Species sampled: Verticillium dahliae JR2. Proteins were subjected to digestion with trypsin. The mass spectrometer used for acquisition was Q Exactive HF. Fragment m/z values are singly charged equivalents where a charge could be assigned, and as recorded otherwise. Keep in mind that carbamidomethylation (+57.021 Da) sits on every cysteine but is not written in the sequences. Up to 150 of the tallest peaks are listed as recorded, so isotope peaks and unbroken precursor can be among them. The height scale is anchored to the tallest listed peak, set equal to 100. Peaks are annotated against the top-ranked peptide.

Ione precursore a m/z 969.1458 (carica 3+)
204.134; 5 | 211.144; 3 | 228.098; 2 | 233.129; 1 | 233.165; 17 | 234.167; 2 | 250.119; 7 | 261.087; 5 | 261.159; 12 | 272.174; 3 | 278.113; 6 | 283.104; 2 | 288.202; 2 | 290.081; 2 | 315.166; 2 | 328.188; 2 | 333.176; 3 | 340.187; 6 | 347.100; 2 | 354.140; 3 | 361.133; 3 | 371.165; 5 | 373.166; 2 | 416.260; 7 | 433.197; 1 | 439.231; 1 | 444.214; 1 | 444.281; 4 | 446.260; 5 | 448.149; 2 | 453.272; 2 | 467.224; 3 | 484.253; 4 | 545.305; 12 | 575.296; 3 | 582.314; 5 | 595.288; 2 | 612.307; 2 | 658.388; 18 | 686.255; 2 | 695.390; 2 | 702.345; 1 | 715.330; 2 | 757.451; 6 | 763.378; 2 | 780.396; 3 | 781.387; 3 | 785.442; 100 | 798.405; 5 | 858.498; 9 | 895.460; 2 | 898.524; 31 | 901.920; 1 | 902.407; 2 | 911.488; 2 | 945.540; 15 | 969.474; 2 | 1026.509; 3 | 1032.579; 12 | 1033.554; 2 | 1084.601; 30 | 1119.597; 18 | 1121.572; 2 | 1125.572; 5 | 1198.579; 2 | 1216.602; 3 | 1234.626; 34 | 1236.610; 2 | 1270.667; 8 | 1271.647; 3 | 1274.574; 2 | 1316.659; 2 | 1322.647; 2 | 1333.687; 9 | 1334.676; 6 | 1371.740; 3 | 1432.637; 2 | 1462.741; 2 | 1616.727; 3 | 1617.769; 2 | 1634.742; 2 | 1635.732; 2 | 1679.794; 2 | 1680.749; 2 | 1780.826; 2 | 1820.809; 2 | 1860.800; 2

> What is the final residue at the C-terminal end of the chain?
The residue is arginine (R).

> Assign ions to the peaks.
288.20 -> y2 +LR, 416.26 -> y3 +Q, 545.31 -> y4 +E, 658.39 -> y5 +L, 757.45 -> y6 +V, 858.50 -> y7 +T, 945.54 -> y8 +S, 1032.58 -> y9 +S, 1119.60 -> y10 +S, 1234.63 -> y11 +D, 1333.69 -> y12 +V, 1462.74 -> y13 +E, 1679.79 -> y15 +GC, 1780.83 -> y16 +T, 371.17 -> b4, 484.25 -> b5 +I, 612.31 -> b6 +Q, 798.41 -> b8 +SV, 911.49 -> b9 +I, 1026.51 -> b10 +D, 1125.57 -> b11 +V, 1216.60 -> y11-H2O, 1316.66 -> y12-NH3, 283.10 -> b3-NH3, 354.14 -> b4-NH3, 467.22 -> b5-NH3, 595.29 -> b6-NH3, 780.40 -> b8-H2O, 781.39 -> b8-NH3, 315.17 -> internal-QSV, 328.19 -> internal-VID, 347.10 -> internal-GCE, 448.15 -> internal-TGCE

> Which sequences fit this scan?
QGNAIQSVIDVTGCEVDSSSTVLEQLR
Match confidence: 99%

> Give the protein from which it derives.
Isochorismatase family protein family (BJF96_g991, A0AA45AQY0), residues 216 to 242 (not unique: other genes encoding it, 1).